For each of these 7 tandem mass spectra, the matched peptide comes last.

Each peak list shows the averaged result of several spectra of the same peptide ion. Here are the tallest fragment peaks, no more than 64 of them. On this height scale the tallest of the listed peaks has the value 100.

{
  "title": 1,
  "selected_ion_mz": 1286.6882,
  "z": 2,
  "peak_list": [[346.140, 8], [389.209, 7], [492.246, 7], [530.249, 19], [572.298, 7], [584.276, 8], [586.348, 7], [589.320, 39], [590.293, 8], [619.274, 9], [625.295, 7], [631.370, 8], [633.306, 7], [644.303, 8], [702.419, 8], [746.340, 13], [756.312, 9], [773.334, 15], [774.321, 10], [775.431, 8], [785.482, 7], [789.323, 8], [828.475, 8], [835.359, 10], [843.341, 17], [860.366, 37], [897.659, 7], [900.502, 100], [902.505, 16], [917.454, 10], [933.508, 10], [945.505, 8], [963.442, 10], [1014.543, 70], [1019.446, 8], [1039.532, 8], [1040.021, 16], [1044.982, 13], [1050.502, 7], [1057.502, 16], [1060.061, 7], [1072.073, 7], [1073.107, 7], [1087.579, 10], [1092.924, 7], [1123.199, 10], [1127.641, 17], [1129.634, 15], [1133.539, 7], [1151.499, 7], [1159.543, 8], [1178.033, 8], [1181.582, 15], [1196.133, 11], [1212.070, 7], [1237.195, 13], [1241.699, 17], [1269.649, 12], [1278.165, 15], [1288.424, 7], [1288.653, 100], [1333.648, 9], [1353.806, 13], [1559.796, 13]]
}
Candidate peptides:
* ALMDVNESPVYLLLNPTINLSQK (strong, 90%)
Modified residues: none | Formula: C115H190N28O36S | Calculated monoisotopic mass: 2571.3618 Da | Intensity explained: 41%
Annotation: {"346.140": "internal MDV", "530.249": "b5", "572.298": "y5-NH3", "586.348": "internal PVYLL", "589.320": "y5", "644.303": "b6", "702.419": "y6", "756.312": "b7-NH3", "773.334": "b7", "843.341": "b8-NH3", "860.366": "b8", "900.502": "y8", "1014.543": "y9", "1127.641": "y10", "1278.165": "precursor-NH3^2", "1353.806": "y12"}

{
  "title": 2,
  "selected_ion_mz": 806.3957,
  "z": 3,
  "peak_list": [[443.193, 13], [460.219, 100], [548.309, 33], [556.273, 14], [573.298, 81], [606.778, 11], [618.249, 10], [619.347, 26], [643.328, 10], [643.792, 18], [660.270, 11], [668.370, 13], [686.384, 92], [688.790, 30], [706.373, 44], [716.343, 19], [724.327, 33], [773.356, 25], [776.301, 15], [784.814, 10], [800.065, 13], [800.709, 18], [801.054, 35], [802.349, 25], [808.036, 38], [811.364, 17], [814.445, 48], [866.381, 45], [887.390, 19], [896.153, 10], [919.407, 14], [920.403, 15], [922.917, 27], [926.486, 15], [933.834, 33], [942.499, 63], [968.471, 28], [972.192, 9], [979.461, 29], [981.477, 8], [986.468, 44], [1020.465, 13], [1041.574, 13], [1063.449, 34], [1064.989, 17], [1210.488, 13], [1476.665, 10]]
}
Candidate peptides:
* DTADKQ(deam)INVTC(cam)EVQQLLGNNR (strong, 95%)
Modified residues: deamidation on Q6 and carbamidomethylation on C11 | Formula: C98H165N31O38S | Calculated monoisotopic mass: 2416.1653 Da | Intensity explained: 63% | Protein match: ATP synthase subunit beta, chloroplastic (atpB, P00827) | Protein's organism: Zea mays
Annotation: {"443.193": "y4-NH3", "460.219": "y4", "556.273": "y5-NH3", "573.298": "y5", "660.270": "b6", "686.384": "y6", "688.790": "b12^2", "716.343": "y12^2", "773.356": "b7", "800.709": "precursor-NH3^3", "801.054": "precursor-NH3^3 M+1", "802.349": "b14^2", "814.445": "y7", "866.381": "b15^2", "887.390": "b8", "922.917": "b16^2", "942.499": "y8", "968.471": "b9-H2O", "979.461": "b17^2", "986.468": "b9", "1041.574": "y9", "1064.989": "b19^2"}

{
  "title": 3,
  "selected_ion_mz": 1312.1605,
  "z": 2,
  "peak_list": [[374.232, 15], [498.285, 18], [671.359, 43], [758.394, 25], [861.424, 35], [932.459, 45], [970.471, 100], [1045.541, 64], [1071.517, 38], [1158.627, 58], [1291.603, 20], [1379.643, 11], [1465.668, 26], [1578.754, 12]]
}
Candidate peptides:
* AAELLYEAALISSGYTPDSPAELGGK (strong, 90%)
Modified residues: none | Formula: C117H183N27O41 | Calculated monoisotopic mass: 2622.3065 Da | Intensity explained: 98%
Annotation: {"374.232": "y4", "498.285": "b5", "671.359": "y7", "758.394": "y8", "861.424": "b8", "932.459": "b9", "970.471": "y10", "1045.541": "b10", "1071.517": "y11", "1158.627": "b11", "1291.603": "y13", "1465.668": "y15", "1578.754": "y16"}

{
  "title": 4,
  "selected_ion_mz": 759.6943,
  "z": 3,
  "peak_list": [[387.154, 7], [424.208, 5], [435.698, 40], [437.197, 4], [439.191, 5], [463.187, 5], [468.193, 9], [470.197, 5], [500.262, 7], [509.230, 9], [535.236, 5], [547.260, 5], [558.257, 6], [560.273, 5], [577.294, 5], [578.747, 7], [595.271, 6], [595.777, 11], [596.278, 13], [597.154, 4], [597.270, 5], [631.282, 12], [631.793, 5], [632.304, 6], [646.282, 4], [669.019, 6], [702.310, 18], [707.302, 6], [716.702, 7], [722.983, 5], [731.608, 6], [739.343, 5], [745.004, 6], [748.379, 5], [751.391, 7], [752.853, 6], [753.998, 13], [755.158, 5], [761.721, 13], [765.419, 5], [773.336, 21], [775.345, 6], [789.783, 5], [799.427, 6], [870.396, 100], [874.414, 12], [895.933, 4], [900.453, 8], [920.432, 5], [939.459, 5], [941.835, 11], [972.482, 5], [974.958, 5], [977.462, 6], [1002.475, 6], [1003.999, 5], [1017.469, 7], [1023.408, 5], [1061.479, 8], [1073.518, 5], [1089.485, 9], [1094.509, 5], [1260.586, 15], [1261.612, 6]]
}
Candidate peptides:
* AGNSGVQLFWEAFPAGSGPNDR (strong, 90%)
Modified residues: none | Formula: C101H145N29O32 | Calculated monoisotopic mass: 2276.0610 Da | Intensity explained: 48%
Annotation: {"387.154": "b5", "435.698": "y9^2", "463.187": "internal FWE", "509.230": "y10^2", "558.257": "y5", "596.278": "b7-H2O", "597.270": "b7-NH3", "702.310": "y7", "753.998": "precursor-NH3^3", "773.336": "y8", "870.396": "y9", "874.414": "b9", "1017.469": "y10", "1094.509": "y21-H2O^2", "1260.586": "b12"}

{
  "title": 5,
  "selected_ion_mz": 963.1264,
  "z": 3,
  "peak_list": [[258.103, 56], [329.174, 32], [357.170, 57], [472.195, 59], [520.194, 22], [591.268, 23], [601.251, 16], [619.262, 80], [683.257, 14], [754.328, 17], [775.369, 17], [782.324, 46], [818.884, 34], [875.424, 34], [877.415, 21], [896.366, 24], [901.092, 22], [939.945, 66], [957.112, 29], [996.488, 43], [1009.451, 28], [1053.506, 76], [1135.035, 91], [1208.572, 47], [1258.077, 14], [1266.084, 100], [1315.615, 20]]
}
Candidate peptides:
* ADAVDFYNLELSNTNVVDHTTHHFK (strong, 90%)
Modified residues: none | Formula: C128H187N35O42 | Calculated monoisotopic mass: 2886.3573 Da | Intensity explained: 95%
Annotation: {"258.103": "b3", "329.174": "a4", "357.170": "b4", "472.195": "b5", "591.268": "a6", "601.251": "b6-H2O", "619.262": "b6", "754.328": "a7", "775.369": "y13^2", "782.324": "b7", "818.884": "y14^2", "875.424": "y15^2", "877.415": "y22^3", "896.366": "b8", "901.092": "y23^3", "939.945": "y16^2", "957.112": "precursor-H2O^3", "996.488": "y17^2", "1009.451": "b9", "1053.506": "y18^2", "1135.035": "y19^2", "1208.572": "y20^2", "1266.084": "y21^2", "1315.615": "y22^2"}

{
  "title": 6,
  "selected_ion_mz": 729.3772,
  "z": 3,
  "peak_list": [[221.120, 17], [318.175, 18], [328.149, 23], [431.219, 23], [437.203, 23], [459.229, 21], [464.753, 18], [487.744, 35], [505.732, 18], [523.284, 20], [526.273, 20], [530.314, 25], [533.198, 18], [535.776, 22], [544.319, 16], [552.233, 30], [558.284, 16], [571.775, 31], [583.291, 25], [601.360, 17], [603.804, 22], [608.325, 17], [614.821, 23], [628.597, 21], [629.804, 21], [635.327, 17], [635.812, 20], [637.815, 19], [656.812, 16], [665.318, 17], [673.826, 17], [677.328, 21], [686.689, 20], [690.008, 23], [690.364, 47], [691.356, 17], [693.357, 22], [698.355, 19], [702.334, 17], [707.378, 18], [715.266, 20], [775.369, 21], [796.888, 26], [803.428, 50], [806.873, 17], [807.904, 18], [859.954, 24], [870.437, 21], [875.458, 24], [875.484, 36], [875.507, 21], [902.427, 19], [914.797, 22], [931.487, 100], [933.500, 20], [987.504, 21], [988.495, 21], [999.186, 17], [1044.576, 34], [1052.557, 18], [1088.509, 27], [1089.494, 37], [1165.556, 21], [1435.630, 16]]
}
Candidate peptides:
* AVFYIIM(ox)QC(cam)LGAIC(cam)GAGVVK (strong, 90%)
Modified residues: oxidation on M7, carbamidomethylation on C9 and carbamidomethylation on C14 | Formula: C98H160N24O26S3 | Calculated monoisotopic mass: 2185.1098 Da | Intensity explained: 17%
Annotation: {"318.175": "b3", "530.314": "y6", "796.888": "y15^2", "803.428": "y8", "931.487": "y10", "1044.576": "y11"}

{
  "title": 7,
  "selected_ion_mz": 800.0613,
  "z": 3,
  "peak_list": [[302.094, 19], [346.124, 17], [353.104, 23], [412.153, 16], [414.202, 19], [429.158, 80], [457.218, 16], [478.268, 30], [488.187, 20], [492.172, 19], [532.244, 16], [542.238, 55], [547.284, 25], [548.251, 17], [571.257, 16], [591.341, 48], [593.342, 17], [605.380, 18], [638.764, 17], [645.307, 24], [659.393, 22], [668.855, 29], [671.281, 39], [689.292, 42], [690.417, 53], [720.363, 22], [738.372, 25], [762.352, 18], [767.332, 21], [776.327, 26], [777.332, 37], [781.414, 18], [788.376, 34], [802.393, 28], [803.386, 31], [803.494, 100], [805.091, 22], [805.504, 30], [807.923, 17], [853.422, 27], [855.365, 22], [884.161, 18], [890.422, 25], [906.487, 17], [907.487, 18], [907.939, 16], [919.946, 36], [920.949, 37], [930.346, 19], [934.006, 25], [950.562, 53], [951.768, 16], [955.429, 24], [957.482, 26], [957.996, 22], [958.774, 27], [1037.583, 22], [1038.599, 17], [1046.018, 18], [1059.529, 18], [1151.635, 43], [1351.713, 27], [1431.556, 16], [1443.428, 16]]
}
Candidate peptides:
* DETTLESN(deam)GVAENSFLVIMLSK (very strong, 99%)
Modified residues: deamidation on N8 | Formula: C103H168N24O39S | Calculated monoisotopic mass: 2397.1621 Da | Intensity explained: 44%
Annotation: {"346.124": "b3", "429.158": "b4-H2O", "478.268": "y4", "542.238": "b5-H2O", "591.341": "y5", "671.281": "b6-H2O", "689.292": "b6", "690.417": "y6", "776.327": "b7", "803.386": "y15-NH3^2", "803.494": "y7", "919.946": "y17^2", "930.346": "b9-H2O", "950.562": "y8", "1037.583": "y9", "1038.599": "y9 M+1", "1151.635": "y10", "1351.713": "y12", "1431.556": "b14-NH3"}

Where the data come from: Source species: Zea mays. Fragmentation was done with CID.